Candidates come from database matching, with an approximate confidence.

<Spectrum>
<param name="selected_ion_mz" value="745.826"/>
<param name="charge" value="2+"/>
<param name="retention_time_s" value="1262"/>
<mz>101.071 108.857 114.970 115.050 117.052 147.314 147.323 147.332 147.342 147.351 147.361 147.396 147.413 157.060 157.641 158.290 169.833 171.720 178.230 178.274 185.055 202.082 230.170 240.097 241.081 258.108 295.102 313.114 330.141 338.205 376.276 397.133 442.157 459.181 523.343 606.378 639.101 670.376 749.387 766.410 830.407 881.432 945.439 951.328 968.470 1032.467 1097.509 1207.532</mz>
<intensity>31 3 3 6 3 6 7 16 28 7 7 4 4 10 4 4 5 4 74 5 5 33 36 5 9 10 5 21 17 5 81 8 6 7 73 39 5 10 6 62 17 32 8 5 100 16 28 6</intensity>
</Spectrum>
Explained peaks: 376.28 y1+, 523.34 y2+, 670.38 y3+, 830.41 y4+, 945.44 y5+, 1032.47 y6+, 202.08 b2+, 330.14 b3+, 459.18 b4+, 606.38 y3-CH4SO+, 766.41 y4-CH4SO+, 881.43 y5-CH4SO+, 968.47 y6-CH4SO+, 1097.51 y7-CH4SO+, 185.06 b2-NH3+, 313.11 b3-NH3+, 442.16 b4-NH3+, 101.07 Imm-Q, 230.17 intact tag
First choice: SNQESDC(+57.02)M(+15.99)FK(+229.16)
Probability correct: 0.99
Elemental formula: C57[13C]4H96N15[15N]O23S2
Theoretical neutral mass: 1489.6380 Da
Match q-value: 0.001
Protein: Glycerol-3-phosphate phosphatase (Pgp, D3ZDK7)
Residues: 291-300
Protein's organism: Rattus norvegicus
Stretches of unproven order: S1-N2

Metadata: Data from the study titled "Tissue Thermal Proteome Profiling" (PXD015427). Sample source (organism): Rattus norvegicus. Enzyme: trypsin. The fragmentation method was HCD, and the measurements were made on Q Exactive.